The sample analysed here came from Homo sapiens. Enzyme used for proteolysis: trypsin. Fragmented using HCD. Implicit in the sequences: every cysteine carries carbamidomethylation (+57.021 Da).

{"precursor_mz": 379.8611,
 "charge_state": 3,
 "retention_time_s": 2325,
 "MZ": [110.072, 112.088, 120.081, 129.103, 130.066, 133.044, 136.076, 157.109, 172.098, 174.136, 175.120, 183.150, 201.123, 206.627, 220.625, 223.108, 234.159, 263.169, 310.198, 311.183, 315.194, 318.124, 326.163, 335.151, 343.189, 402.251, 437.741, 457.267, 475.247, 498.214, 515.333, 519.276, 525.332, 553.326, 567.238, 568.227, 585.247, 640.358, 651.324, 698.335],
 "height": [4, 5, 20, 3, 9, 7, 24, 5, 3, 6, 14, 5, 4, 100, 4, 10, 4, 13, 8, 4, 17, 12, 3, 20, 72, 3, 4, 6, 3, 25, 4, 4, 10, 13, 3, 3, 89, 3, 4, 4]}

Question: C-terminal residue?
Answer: Arginine, R.

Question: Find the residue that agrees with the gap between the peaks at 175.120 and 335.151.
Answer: The gap equals 160.031 and corresponds to cysteine (C) with carbamidomethylation, which has a residue mass of 160.031.

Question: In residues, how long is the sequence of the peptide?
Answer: Residues: 8.

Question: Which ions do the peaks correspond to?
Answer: 175.120 (y1 +R), 335.151 (y2 +C), 498.214 (y3 +Y), 585.247 (y4 +S), 698.335 (y5 +I), 343.189 (b2 +RW), 172.098 (b2++), 220.625 (b3++ +P), 553.326 (b4 +I), 640.358 (b5 +S), 157.109 (y1-H2O), 318.124 (y2-NH3), 567.238 (y4-H2O), 326.163 (b2-NH3), 315.194 (a2), 525.332 (a4), 201.123 (internal IS), 112.088 (immonium R-NH3), 133.044 (immonium C(cam)), 136.076 (immonium Y)

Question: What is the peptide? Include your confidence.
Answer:
  RWPISYCR | 0.99

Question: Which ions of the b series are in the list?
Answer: b2, b3, b4 and b5.

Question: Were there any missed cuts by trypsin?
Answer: 1 missed: after R1.

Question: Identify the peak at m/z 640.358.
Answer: m/z 640.358 is b5: the first 5 residues (RWPIS), charge 1+.

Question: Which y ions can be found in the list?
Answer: y1, y2, y3, y4 and y5.